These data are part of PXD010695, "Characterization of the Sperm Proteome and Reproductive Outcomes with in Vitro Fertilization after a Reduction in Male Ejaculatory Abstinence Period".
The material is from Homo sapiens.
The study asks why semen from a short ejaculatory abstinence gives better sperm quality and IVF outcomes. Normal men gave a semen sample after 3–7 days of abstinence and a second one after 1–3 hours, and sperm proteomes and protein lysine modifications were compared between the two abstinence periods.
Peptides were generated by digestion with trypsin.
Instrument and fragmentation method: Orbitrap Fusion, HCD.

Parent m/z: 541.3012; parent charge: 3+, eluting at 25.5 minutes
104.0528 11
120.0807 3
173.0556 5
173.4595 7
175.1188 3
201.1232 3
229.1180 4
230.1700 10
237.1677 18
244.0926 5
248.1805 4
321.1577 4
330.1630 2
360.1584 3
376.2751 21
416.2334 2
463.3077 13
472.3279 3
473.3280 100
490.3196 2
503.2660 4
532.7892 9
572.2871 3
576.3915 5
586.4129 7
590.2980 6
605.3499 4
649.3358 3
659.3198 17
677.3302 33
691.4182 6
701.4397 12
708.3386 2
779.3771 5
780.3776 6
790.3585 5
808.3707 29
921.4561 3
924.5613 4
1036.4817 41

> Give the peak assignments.
376.2751 = y1 | 473.3280 = y2 | 237.1677 = y2^2 | 586.4129 = y3 | 701.4397 = y4 | 416.2334 = b2 | 503.2660 = b3 | 590.2980 = b4 | 677.3302 = b5 | 808.3707 = b6 | 921.4561 = b7 | 1036.4817 = b8 | 572.2871 = b4-18 | 659.3198 = b5-18 | 790.3585 = b6-18 | 649.3358 = a5 | 780.3776 = a6 | 201.1232 = int(LD-28) | 229.1180 = int(LD) | 360.1584 = int(MLD) | 104.0528 = imm M | 230.1700 = cleaved tag

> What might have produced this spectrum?
[TMT6plex]-DASSSMLDLPK[TMT6plex] (almost certain)

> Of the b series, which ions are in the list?
b2, b3, b4, b5, b6, b7 and b8.

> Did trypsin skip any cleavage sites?
No missed cleavages.